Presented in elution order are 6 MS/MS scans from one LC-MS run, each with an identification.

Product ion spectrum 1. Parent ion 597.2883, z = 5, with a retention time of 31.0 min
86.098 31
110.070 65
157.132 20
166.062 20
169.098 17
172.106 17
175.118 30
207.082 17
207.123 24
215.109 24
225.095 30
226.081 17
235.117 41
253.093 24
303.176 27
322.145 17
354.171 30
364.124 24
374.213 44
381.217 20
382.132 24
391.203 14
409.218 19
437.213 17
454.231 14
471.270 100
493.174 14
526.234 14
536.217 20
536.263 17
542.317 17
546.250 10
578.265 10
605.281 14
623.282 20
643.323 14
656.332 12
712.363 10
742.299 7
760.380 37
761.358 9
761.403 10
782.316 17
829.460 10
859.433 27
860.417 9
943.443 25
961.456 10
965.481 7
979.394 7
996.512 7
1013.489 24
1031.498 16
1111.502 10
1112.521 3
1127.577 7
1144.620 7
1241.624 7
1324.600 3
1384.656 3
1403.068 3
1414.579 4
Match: ALSHPHSVDSLPTSANQEDHVSMAPAAGR
Match probability: 99%
Modifications: none
Molecular formula: C124H196N40O44S
Calculated mass: 2981.4050 Da
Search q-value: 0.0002
Interpreted peaks:
| m/z | ion |
|---|---|
| 86.098 | imm(L/I) |
| 110.070 | imm(H) |
| 157.132 | a2 |
| 169.098 | internal AP |
| 175.118 | y1 |
| 207.123 | internal HP-CO |
| 215.109 | b6+++ |
| 225.095 | internal SH |
| 235.117 | internal HP |
| 253.093 | internal DH |
| 303.176 | y3 |
| 322.145 | internal SHP |
| 364.124 | internal EDH-H2O |
| 374.213 | y4 |
| 381.217 | a4 |
| 382.132 | internal EDH |
| 391.203 | b4-H2O |
| 409.218 | b4 |
| 454.231 | y5-NH3 |
| 471.270 | y5 |
| 542.317 | y6 |
| 623.282 | internal PHSVDS |
| 643.323 | b6 |
| 656.332 | y7-NH3 |
| 712.363 | b7-H2O |
| 760.380 | y8 |
| 829.460 | b8 |
| 859.433 | y9 |
| 996.512 | y10 |
| 1013.489 | b10-H2O |
| 1031.498 | b10 |
| 1111.502 | y11 |
| 1112.521 | y11 13C |
| 1144.620 | b11 |
| 1241.624 | b12 |

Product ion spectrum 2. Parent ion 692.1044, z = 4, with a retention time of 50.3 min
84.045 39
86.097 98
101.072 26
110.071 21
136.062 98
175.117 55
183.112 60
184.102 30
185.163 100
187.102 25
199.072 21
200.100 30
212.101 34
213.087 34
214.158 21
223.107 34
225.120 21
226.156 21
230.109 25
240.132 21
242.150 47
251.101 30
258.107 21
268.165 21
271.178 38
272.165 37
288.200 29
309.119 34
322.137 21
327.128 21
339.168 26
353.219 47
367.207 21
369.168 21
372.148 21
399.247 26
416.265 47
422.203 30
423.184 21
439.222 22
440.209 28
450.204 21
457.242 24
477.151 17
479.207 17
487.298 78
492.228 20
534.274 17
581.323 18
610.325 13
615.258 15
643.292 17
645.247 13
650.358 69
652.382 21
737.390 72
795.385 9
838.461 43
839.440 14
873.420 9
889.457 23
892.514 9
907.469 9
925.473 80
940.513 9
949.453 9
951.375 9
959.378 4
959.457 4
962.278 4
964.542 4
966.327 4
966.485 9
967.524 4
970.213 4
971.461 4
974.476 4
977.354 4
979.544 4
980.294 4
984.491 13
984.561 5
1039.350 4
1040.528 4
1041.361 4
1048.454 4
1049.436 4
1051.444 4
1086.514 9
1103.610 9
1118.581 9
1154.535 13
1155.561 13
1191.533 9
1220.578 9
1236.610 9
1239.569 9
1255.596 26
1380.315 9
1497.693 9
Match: LVGTINAGEEVSVLQTNDSTSYAQIR
Match probability: 90%
Modifications: none
Molecular formula: C117H193N33O44
Calculated mass: 2764.3879 Da
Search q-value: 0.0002
Interpreted peaks:
| m/z | ion |
|---|---|
| 84.045 | imm(E-H2O) |
| 86.097 | imm(L/I) |
| 101.072 | imm(Q) |
| 175.117 | y1 |
| 185.163 | a2 |
| 258.107 | internal AGE |
| 271.178 | y2-NH3 |
| 272.165 | internal GTI |
| 288.200 | y2 |
| 322.137 | internal SYA |
| 353.219 | b4-H2O |
| 372.148 | internal NAGE |
| 399.247 | y3-NH3 |
| 416.265 | y3 |
| 423.184 | internal TSYA |
| 450.204 | internal SYAQ |
| 457.242 | internal LQTN |
| 487.298 | y4 |
| 581.323 | b6-NH3 |
| 650.358 | y5 |
| 652.382 | b7-NH3 |
| 737.390 | y6 |
| 838.461 | y7 |
| 907.469 | y8-H2O |
| 925.473 | y8 |
| 966.485 | b10-H2O |
| 984.491 | b10 |
| 1040.528 | y9 |
| 1154.535 | y10 |
| 1239.569 | y23-H2O++ |
| 1255.596 | y11 |

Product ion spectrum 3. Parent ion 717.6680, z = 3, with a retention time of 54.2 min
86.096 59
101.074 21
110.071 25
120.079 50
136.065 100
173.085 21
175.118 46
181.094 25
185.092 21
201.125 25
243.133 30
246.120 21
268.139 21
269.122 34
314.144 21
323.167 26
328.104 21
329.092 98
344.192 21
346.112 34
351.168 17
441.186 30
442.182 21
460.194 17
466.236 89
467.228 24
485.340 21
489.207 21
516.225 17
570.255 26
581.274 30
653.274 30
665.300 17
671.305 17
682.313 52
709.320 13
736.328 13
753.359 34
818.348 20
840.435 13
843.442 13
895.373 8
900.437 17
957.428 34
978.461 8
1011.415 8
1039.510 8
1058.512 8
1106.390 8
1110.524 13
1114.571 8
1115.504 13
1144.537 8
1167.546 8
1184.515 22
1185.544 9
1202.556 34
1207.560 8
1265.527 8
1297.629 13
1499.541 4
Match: QGC(cam)IETFISGTGFATDYQR
Match probability: 99%
Modifications: carbamidomethylation on C3
Molecular formula: C93H139N25O32S
Calculated mass: 2149.9739 Da
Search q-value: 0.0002
Interpreted peaks:
| m/z | ion |
|---|---|
| 86.096 | imm(L/I) |
| 101.074 | a1 |
| 120.079 | imm(F) |
| 175.118 | y1 |
| 201.125 | internal IS |
| 243.133 | internal IE |
| 328.104 | b3-H2O |
| 329.092 | b3-NH3 |
| 346.112 | b3 |
| 441.186 | b4-H2O |
| 442.182 | b4-NH3 |
| 466.236 | y3 |
| 570.255 | b5-H2O |
| 581.274 | y4 |
| 665.300 | y5-NH3 |
| 671.305 | b6-H2O |
| 682.313 | y5 |
| 736.328 | y6-NH3 |
| 753.359 | y6 |
| 818.348 | b7-H2O |
| 900.437 | y7 |
| 957.428 | y8 |
| 1058.512 | y9 |
| 1115.504 | y10 |
| 1184.515 | y11-H2O |
| 1185.544 | y11-NH3 |
| 1202.556 | y11 |
| 1297.629 | y12-H2O |

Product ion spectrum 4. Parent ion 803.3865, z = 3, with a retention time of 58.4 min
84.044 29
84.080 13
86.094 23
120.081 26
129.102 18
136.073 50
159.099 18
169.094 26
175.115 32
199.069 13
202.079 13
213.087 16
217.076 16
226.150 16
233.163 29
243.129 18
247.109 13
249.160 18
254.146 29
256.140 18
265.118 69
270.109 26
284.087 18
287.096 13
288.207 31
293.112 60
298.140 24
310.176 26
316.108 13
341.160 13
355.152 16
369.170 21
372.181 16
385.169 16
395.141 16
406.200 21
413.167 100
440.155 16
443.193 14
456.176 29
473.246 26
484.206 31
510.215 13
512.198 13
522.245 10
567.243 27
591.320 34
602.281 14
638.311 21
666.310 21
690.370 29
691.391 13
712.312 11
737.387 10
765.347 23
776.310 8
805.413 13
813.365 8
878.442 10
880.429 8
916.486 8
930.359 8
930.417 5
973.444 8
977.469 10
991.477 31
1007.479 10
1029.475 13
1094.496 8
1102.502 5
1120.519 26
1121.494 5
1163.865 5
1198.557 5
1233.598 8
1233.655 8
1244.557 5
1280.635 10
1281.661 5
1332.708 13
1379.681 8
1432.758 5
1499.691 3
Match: EYAPAEDPGVVSVSEIYEYYK
Match probability: 90%
Modifications: none
Molecular formula: C111H158N22O38
Calculated mass: 2407.1107 Da
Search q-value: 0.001
Interpreted peaks:
| m/z | ion |
|---|---|
| 84.044 | imm(E-H2O) |
| 84.080 | imm(K-NH3) |
| 86.094 | imm(L/I) |
| 129.102 | y1-H2O |
| 136.073 | imm(Y) |
| 254.146 | internal PGV |
| 265.118 | a2 |
| 270.109 | internal DPG |
| 293.112 | b2 |
| 298.140 | internal PAE |
| 310.176 | y2 |
| 406.200 | internal EIY |
| 413.167 | internal PAED |
| 443.193 | b4-H2O |
| 456.176 | internal YEY |
| 473.246 | y3 |
| 510.215 | internal PAEDP |
| 567.243 | internal PAEDPG |
| 602.281 | y4 |
| 765.347 | y5 |
| 776.310 | b7 |
| 878.442 | y6 |
| 930.359 | b9 |
| 930.417 | y16-NH3++ |
| 1007.479 | y7 |
| 1029.475 | b10 |
| 1094.496 | y8 |
| 1280.635 | y10 |
| 1379.681 | y11 |

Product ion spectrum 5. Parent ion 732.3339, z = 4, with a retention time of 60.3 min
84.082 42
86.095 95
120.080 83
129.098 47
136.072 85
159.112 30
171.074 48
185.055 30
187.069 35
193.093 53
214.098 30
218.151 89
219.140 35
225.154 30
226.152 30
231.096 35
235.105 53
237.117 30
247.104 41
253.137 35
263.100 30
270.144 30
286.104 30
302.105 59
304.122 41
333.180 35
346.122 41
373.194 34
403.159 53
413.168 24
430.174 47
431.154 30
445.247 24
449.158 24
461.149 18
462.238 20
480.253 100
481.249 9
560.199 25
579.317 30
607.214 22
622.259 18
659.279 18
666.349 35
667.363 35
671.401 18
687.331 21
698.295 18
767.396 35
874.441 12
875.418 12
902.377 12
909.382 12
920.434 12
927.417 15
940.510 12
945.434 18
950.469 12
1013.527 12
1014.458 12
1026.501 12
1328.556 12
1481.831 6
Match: GTLGYTEDDVVSTDFNGEVC(cam)TSVFDAK
Match probability: 90%
Modifications: carbamidomethylation on C20
Molecular formula: C125H188N30O49S
Calculated mass: 2925.2862 Da
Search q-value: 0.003
Interpreted peaks:
| m/z | ion |
|---|---|
| 84.082 | imm(K-NH3) |
| 86.095 | imm(L/I) |
| 120.080 | imm(F) |
| 218.151 | y2 |
| 333.180 | y3 |
| 346.122 | internal TED |
| 461.149 | internal TEDD |
| 462.238 | y4-H2O |
| 480.253 | y4 |
| 481.249 | y4 13C |
| 579.317 | y5 |
| 666.349 | y6 |
| 767.396 | y7 |
| 927.417 | y8 |
| 1026.501 | y9 |

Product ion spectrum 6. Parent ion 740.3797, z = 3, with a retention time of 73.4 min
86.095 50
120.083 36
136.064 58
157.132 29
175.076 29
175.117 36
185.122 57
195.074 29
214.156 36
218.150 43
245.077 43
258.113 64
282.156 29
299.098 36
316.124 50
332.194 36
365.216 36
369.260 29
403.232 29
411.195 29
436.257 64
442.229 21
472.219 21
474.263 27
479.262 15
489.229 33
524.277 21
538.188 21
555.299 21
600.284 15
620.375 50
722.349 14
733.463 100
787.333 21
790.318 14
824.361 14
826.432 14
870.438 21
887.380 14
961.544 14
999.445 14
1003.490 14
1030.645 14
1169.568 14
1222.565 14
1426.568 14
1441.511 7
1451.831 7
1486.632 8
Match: LAEQIWEEGSDEVLALAFAK
Match probability: 99%
Modifications: none
Molecular formula: C101H155N23O33
Calculated mass: 2218.1158 Da
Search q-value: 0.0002
Interpreted peaks:
| m/z | ion |
|---|---|
| 86.095 | imm(L/I) |
| 120.083 | imm(F) |
| 157.132 | a2 |
| 185.122 | b2 |
| 218.150 | y2 |
| 332.194 | internal LAF |
| 365.216 | y3 |
| 403.232 | internal ALAF |
| 436.257 | y4 |
| 442.229 | b4 |
| 555.299 | b5 |
| 620.375 | y6 |
| 733.463 | y7 |
| 870.438 | b7 |
| 961.544 | y9 |
| 999.445 | b8 |
| 1486.632 | b13 |

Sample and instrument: Digestion enzyme: trypsin.